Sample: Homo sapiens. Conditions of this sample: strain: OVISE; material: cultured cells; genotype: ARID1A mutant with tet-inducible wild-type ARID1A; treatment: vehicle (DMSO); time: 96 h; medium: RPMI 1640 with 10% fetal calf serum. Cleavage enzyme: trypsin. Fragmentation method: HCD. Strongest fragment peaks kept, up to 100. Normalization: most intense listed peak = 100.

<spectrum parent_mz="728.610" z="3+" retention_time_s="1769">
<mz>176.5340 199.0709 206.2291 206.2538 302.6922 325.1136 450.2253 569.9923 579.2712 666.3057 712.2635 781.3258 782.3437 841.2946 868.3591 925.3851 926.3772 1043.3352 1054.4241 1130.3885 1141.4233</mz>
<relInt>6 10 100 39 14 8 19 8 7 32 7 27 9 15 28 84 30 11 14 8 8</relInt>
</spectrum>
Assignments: 450.2253 is y4 | 579.2712 is y5 +E | 666.3057 is y6 +S | 781.3258 is y7 +D | 868.3591 is y8 +S | 925.3851 is y9 +G | 1054.4241 is y10 +E | 712.2635 is b7 | 841.2946 is b8 +E | 1043.3352 is b10 +SD | 1130.3885 is b11 +S
Putative IDs: {"AEGHSDDESDSEGSDSESTSR": 0.99}
Molecular formula: C80H122N26O46
Explained intensity: 52%
Cleavages seen: 10 of 20
Protein: Serine/threonine-protein kinase 26 (STK26, Q9P289)
Location: 296-316
Organism: Homo sapiens
Precursor neutral mass: 2182.808 Da
Stretches of unproven order: A1-D7, S9-D10, S18-R21